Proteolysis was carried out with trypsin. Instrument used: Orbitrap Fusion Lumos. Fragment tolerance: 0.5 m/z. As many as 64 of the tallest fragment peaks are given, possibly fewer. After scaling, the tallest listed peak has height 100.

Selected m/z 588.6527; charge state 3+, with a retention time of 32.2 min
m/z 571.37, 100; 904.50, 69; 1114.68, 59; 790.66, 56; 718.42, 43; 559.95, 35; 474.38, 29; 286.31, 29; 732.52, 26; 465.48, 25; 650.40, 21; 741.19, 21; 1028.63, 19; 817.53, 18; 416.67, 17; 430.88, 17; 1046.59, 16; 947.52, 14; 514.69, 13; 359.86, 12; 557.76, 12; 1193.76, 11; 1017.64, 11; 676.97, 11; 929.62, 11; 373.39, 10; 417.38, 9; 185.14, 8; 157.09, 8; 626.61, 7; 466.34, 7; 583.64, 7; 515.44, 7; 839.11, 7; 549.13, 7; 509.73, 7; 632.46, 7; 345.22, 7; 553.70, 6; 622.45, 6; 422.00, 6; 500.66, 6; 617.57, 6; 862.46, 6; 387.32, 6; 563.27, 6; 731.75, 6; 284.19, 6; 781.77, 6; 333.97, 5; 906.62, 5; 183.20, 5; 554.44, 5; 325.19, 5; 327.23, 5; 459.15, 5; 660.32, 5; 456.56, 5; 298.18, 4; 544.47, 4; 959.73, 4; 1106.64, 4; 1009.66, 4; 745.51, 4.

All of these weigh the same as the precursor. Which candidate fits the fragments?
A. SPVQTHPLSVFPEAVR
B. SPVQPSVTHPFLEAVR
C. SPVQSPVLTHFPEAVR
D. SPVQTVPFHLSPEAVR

Answer: A
Matched fragment ions of the b and y series: 26 for A, 12 for B, 15 for C and 15 for D.

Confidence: high
Labelled peaks: y3 at 345.22 | y5 at 571.37 | y5^2+ at 286.31 | y6 at 718.42 | y6^2+ at 359.86 | y7 at 817.53 | y8 at 904.50 | y9 at 1017.64 | y10 at 1114.68 | y10^2+ at 557.76 | y11^2+ at 626.61 | y12^2+ at 676.97 | y13^2+ at 741.19 | y14^2+ at 790.66 | y15^2+ at 839.11 | y15^3+ at 559.95 | b2 at 185.14 | b3 at 284.19 | b6 at 650.40 | b8^2+ at 430.88 | b9 at 947.52 | b10 at 1046.59 | b11 at 1193.76 | y3-H2O at 327.23 | b6-H2O at 632.46 | b9-H2O at 929.62 | b9-H2O^2+ at 465.48 | b10-H2O at 1028.63 | y4 or b9^2+ at 474.38